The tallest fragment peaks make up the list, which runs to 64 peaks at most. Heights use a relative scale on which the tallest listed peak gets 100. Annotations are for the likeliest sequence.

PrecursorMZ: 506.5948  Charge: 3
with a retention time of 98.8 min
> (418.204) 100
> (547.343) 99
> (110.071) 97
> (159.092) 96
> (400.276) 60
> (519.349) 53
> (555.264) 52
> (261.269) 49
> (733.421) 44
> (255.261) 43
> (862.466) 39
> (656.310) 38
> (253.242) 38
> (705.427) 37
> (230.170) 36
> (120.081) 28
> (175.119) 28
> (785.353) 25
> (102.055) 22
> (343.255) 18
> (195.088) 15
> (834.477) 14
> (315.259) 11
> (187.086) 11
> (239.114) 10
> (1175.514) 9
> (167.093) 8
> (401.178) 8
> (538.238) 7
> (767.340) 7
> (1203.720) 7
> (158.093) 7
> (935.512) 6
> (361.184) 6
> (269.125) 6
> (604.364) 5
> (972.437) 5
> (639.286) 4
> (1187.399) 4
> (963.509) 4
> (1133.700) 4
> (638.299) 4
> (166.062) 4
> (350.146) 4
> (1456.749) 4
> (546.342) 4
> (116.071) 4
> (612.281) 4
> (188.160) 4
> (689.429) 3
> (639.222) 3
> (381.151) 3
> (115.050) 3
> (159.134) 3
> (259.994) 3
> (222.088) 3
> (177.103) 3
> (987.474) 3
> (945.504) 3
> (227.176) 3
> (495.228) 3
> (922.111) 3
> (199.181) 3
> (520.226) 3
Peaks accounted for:
* 175.119 = y1 +R
* 361.184 = y3 +GE
* 418.204 = y4 +G
* 555.264 = y5 +H
* 656.310 = y6 +T
* 785.353 = y7 +E
* 1175.514 = y10 +GFW
* 343.255 = b1 +[TMT6plex]-I
* 400.276 = b2 +G
* 547.343 = b3 +F
* 733.421 = b4 +W
* 862.466 = b5 +E
* 963.509 = b6 +T
* 158.093 = y1-NH3
* 401.178 = y4-NH3
* 538.238 = y5-NH3
* 638.299 = y6-H2O
* 639.286 = y6-NH3
* 767.340 = y7-H2O
* 945.504 = b6-H2O
* 315.259 = a1
* 519.349 = a3
* 705.427 = a4
* 834.477 = a5
* 935.512 = a6
* 115.050 = int GG
* 167.093 = int HG-CO
* 195.088 = int HG
* 239.114 = int TH
* 381.151 = int HGGE
* 102.055 = immonium E
* 110.071 = immonium H
* 120.081 = immonium F
* 159.092 = immonium W
* 230.170 = whole tag
Leading candidate: [TMT6plex]-IGFWETHGGER 99%
Mods: a TMT 6/10/11-plex tag on the N-terminus | Formula: C66[13C]4H101N18[15N]O19 | Theoretical neutral mass: 1516.7626 Da | Intensity explained: 81% | Bonds covered: 9 of 10 | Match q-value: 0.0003 | Neutral mass: 1516.763 Da

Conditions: Sample: Mytilus galloprovincialis. Protease: trypsin. Spectrometer: LTQ Orbitrap Elite.